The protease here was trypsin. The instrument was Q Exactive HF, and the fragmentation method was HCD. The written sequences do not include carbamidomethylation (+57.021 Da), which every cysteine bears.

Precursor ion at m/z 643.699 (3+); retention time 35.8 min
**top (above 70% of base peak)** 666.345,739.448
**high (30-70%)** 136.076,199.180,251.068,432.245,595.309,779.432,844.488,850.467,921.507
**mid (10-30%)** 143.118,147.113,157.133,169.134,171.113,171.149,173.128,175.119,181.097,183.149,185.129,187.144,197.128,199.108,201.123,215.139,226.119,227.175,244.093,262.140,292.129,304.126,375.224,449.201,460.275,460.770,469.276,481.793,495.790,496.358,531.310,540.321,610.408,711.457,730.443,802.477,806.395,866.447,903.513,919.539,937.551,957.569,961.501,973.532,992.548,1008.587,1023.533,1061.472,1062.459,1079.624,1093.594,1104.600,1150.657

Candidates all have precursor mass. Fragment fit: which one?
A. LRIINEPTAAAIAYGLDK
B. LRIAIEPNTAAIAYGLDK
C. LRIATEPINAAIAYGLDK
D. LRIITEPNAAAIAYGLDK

Best fit: A
In terms of matched b and y ions, the counts are 20 for A, 13 for B, 13 for C and 17 for D.

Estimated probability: 99%
Peak annotations: {"y1": 147.113, "y2": 262.140, "y3": 375.224, "y4": 432.245, "y5": 595.309, "y6": 666.345, "y7": 779.432, "y8": 850.467, "y9": 921.507, "y10": 992.548, "y11": 1093.594, "b4": 496.358, "b5": 610.408, "b6": 739.448, "b8": 937.551, "b8++": 469.276, "b9": 1008.587, "b10": 1079.624, "b10++": 540.321, "b11": 1150.657, "b8-H2O": 919.539, "b8-H2O++": 460.275, "b8-NH3++": 460.770, "b9-H2O++": 495.790, "b10-H2O++": 531.310, "a6": 711.457, "internal GL-CO": 143.118, "internal AI-CO": 157.133, "internal GL": 171.113, "internal PT-H2O": 181.097, "internal AI": 185.129, "internal PT": 199.108, "internal II-CO": 199.180, "internal II": 227.175, "internal NE": 244.093, "internal AYG": 292.129, "internal YGLD": 449.201, "immonium Y": 136.076}